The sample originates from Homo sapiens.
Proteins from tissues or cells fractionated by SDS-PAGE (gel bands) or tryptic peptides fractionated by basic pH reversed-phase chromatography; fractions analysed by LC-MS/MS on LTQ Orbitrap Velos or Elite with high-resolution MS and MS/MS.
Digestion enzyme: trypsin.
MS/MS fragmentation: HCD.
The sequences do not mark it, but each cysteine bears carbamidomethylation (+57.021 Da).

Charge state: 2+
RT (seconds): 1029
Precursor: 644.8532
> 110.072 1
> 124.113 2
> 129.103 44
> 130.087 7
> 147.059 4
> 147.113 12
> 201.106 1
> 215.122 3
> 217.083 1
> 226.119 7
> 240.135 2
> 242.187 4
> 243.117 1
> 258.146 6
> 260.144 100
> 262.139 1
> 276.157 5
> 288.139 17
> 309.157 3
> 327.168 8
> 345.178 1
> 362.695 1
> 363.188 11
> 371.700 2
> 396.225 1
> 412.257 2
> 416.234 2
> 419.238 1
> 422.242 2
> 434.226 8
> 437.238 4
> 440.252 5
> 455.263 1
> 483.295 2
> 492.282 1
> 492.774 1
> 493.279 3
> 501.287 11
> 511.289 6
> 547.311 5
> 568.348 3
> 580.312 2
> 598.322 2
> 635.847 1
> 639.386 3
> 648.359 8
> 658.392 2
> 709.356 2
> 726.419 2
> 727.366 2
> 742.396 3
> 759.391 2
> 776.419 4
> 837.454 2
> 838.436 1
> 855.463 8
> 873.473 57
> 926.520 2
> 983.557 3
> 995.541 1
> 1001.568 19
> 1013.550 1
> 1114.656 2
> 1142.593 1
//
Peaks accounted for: y1 +K (147.113), y2 +E (276.157), y3 +S (363.188), y4 +A (434.226), y5 +L (547.311), y6 +T (648.359), y7 +Q (776.419), y8 +P (873.473), y8²⁺ (437.238), y9 +K (1001.568), y9²⁺ (501.287), y10 +I (1114.656), b2 +[Carbamyl]-MI (288.139), b3 +K (416.234), b6 +PQT (742.396), b6²⁺ (371.700), b8 +LA (926.520), b9 +S (1013.550), b10 +E (1142.593), y1-H2O (129.103), y1-NH3 (130.087), y2-H2O (258.146), y3-H2O (345.178), y7-NH3 (759.391), y9-H2O (983.557), y9-H2O²⁺ (492.282), y9-NH3²⁺ (492.774), b6-H2O²⁺ (362.695), b7-H2O²⁺ (419.238), b9-H2O (995.541), a1 (147.059), a2 (260.144), prec-H2O²⁺ (635.847), internal-SE (217.083), internal-PQ (226.119), internal-IK (242.187), internal-PQT-H2O (309.157), internal-PQT (327.168), internal-PQTL (440.252), internal-KPQT (455.263), internal-PQTLA (511.289), internal-PQTLAS (598.322)
Proposed peptide: [Carbamyl]-MIKPQTLASEK [very strong]
Modified residues: carbamylation on the N-terminus
Explained intensity: 89%
Protein: Peroxiredoxin-like 2A (PRXL2A, Q9BRX8)
Observed mass: 1287.692 Da